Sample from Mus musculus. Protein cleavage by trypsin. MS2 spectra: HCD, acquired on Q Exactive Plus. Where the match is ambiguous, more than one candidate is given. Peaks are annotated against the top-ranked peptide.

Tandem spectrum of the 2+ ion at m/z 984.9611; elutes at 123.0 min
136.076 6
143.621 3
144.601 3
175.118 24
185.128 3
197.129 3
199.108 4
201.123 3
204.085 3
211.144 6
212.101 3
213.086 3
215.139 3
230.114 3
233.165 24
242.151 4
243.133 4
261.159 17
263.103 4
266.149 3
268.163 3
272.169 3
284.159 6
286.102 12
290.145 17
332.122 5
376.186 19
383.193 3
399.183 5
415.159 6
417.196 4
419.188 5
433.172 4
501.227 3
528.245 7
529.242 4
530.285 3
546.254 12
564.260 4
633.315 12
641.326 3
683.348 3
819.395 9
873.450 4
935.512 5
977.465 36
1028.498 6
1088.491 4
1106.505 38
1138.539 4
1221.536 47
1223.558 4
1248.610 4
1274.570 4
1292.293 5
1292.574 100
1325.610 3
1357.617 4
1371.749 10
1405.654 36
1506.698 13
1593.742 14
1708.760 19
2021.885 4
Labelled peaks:
mz,ion
175.118,y1 +R
290.145,y2 +D
419.188,y3 +E
633.315,y5 +TL
819.395,y6 +W
977.465,y8 +GT
1106.505,y9 +E
1221.536,y10 +D
1292.574,y11 +A
1405.654,y12 +I
1506.698,y13 +T
1593.742,y14 +S
1708.760,y15 +D
261.159,b2 +LF
376.186,b3 +D
564.260,b5 +ST
1088.491,y9-H2O
1274.570,y11-H2O
546.254,b5-H2O
233.165,a2
185.128,internal IA
197.129,internal TI-H2O
215.139,internal TI
243.133,internal LE
263.103,internal FD
417.196,internal DSTI
Top hit: LFDSTIADEGTWTLEDR
How sure: high, 99%
Formula: C86H129N21O32
Theoretical neutral mass: 1967.9113 Da
Explained intensity: 74%
Bonds covered: 13 of 16
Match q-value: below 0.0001
Protein's organism: Mus musculus
Measured neutral mass: 1967.908 Da
Residues whose order the peaks leave open: L1-F2, G10-T11, T13-L14